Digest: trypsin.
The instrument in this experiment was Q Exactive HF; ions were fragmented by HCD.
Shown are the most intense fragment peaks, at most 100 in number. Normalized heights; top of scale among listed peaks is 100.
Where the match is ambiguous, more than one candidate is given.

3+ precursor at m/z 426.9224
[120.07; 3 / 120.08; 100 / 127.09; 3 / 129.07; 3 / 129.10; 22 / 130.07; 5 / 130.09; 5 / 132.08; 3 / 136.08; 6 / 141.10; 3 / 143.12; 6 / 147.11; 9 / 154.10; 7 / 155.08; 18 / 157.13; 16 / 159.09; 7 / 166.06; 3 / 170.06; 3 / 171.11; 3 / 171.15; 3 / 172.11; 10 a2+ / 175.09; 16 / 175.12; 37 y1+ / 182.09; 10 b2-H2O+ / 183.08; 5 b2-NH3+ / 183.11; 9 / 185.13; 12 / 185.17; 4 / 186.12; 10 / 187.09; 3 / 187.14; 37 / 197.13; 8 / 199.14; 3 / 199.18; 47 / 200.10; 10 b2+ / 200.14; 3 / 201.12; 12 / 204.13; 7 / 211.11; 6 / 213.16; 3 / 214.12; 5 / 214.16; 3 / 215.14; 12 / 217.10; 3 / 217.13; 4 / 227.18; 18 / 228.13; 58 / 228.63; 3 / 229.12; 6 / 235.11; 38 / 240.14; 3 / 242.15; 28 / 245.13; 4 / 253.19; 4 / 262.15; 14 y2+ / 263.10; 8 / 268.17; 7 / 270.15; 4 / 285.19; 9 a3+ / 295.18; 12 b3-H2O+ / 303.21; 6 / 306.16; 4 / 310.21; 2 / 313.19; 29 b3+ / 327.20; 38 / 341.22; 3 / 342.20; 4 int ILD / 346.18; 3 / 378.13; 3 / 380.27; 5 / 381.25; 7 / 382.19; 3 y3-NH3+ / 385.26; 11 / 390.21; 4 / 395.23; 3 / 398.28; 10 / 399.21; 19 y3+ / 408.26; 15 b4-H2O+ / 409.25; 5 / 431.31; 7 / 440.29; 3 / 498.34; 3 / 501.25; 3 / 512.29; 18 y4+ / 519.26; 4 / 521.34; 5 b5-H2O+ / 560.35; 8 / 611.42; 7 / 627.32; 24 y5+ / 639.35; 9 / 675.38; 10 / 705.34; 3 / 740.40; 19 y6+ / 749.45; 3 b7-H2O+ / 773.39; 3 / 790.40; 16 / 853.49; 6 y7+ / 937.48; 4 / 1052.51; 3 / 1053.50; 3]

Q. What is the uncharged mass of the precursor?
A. The value is 1277.745 Da, the product of (m/z − 1.00728) and 3.

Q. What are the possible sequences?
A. QALIILDIHSR
Confidence in the match: confident, 99%
Alternative assignments: none in contention
Probable second peptide in the scan: LNVVILDFDDEKKR (4+, m/z 426.74): b2+ 228.13, y2+ 303.21, b3+ 327.20, y3+ 431.31, y4+ 560.35, y5+ 675.38, y6+ 790.40, y7+ 937.48, y8+ 1052.51